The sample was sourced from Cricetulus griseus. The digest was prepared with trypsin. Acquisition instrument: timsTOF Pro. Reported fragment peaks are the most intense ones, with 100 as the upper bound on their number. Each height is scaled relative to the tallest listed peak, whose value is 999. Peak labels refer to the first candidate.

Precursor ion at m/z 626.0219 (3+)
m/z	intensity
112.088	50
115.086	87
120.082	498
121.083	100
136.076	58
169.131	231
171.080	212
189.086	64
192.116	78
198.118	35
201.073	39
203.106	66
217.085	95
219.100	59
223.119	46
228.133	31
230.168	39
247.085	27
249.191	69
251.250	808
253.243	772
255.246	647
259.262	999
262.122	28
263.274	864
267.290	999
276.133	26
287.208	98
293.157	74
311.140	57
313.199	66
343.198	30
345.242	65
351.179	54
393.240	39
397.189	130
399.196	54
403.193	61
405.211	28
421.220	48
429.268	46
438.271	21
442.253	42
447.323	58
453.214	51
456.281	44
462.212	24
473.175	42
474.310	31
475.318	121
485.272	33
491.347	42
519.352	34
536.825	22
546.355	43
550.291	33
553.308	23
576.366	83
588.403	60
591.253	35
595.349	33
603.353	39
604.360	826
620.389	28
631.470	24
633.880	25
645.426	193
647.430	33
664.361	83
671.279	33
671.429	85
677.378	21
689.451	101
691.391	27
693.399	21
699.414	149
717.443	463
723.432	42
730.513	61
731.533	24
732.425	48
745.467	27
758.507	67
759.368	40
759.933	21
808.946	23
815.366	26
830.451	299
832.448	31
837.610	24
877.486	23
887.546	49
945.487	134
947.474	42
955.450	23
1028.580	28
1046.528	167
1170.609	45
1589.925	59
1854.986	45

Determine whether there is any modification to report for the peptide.
Yes, this peptide has a TMTpro tag on the N-terminus.

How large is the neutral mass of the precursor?
1875.044 Da = 3 × (m/z − 1.00728).

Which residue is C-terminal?
Leucine or isoleucine [L/I].

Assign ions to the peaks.
456.281 is y4 | 699.414 is y6 +SR | 830.451 is y7 +M | 945.487 is y8 +D | 1046.528 is y9 +T | 475.318 is b2 +(tmtpro)-GL | 604.360 is b3 +E | 717.443 is b4 +I | 808.946 is b12++ | 438.271 is y4-H2O | 595.349 is y5-NH3 | 1028.580 is b7-H2O | 447.323 is a2 | 576.366 is a3 | 689.451 is a4 | 112.088 is immonium R-NH3

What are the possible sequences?
(tmtpro)-GLEILTDMSRPVQL, high, 99%

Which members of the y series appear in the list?
y4, y6, y7, y8 and y9.

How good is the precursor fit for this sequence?
The theoretical m/z is 626.0226, which gives an error of -1.1 ppm.